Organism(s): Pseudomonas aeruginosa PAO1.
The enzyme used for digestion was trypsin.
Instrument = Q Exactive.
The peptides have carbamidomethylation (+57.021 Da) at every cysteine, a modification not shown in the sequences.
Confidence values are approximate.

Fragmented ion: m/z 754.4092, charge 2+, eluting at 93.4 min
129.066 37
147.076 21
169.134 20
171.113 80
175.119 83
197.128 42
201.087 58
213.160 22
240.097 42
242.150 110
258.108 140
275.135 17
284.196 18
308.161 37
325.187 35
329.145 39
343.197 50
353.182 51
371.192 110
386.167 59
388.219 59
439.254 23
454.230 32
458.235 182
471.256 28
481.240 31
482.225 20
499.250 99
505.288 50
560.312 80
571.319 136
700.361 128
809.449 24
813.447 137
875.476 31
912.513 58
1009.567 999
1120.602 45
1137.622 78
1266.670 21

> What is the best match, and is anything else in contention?
LGAEQPVLELPADR
Chance of being right: 0.99

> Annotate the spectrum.
175.119 (y1), 458.235 (y4), 571.319 (y5), 700.361 (y6), 813.447 (y7), 912.513 (y8), 1009.567 (y9), 505.288 (y9^2), 1137.622 (y10), 1266.670 (y11), 171.113 (b2), 242.150 (b3), 371.192 (b4), 499.250 (b5), 1120.602 (y10-NH3), 560.312 (y10-H2O^2), 353.182 (b4-H2O), 481.240 (b5-H2O), 482.225 (b5-NH3), 343.197 (a4), 471.256 (a5), 129.066 (int(GA)), 169.134 (int(PV-CO)), 197.128 (int(PV)), 201.087 (int(AE)), 213.160 (int(VL)), 240.097 (int(EQ-H2O)), 258.108 (int(EQ)), 325.187 (int(QPV)), 329.145 (int(AEQ)), 386.167 (int(GAEQ)), 439.254 (int(PVLE)), 454.230 (int(EQPV))

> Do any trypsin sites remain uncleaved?
No site was missed.

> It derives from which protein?
Probable non-ribosomal peptide synthetase (PA2402, Q9I179), residues 2777 to 2790.

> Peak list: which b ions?
b2, b3, b4 and b5.